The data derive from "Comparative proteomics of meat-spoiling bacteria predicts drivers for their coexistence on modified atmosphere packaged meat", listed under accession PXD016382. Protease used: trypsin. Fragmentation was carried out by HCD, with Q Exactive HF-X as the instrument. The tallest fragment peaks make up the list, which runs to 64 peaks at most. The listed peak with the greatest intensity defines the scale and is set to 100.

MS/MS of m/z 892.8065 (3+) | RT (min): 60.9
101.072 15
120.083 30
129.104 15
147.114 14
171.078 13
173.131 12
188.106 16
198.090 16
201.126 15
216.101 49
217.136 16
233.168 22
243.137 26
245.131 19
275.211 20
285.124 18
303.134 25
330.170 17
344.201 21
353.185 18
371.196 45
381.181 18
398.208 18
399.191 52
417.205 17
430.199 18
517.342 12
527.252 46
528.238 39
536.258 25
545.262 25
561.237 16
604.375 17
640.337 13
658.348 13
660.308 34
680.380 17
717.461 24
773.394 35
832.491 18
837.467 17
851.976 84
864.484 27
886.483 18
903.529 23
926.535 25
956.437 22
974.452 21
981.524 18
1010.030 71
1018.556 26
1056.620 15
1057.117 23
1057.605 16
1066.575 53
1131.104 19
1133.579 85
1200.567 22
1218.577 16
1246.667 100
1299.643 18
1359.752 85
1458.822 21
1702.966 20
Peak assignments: y1 +K (147.11), y2 +K (275.21), y4 +EI (517.34), y5 +S (604.38), y6 +L (717.46), y7 +D (832.49), y8 +A (903.53), y9 +D (1018.56), y10 +D (1133.58), y11 +L (1246.67), y12 +I (1359.75), y12^2 (680.38), y13 +V (1458.82), y15 +PF (1702.97), y15^2 (851.98), y18^2 +GSD (981.52), y19^2 +G (1010.03), y20^2 +L (1066.58), y21^2 +E (1131.10), b2 +QS (216.10), b3 +S (303.13), b5 +LE (545.26), b6 +L (658.35), b10 (974.45), b12 +PF (1218.58), y1-H2O (129.10), b2-H2O (198.09), b3-H2O (285.12), b4-H2O (398.21), b4-NH3 (399.19), b5-H2O (527.25), b5-NH3 (528.24), b6-H2O (640.34), b10-H2O (956.44), b12-H2O (1200.57), b13-H2O (1299.64), a1 (101.07), a2 (188.11), int(SL-CO) (173.13), int(SL) (201.13), int(PF-CO) (217.14), int(LE) (243.14), int(PF) (245.13), int(SLE) (330.17), int(PFV) (344.20), int(SSLE) (417.21), imm F (120.08)
Call: QSSLELGGSDPFVILDDADLSEIKK
Match confidence: very strong, 99%
Could also be: nothing close
Mods: none
Calculated monoisotopic mass: 2675.3542 Da
Precursor error: +16.2 ppm
Bonds covered: 19 of 24
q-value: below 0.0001
Measured neutral mass: 2675.398 Da
Order not shown by the fragments: Q1-S2, G8-D10, P11-F12, E22-I23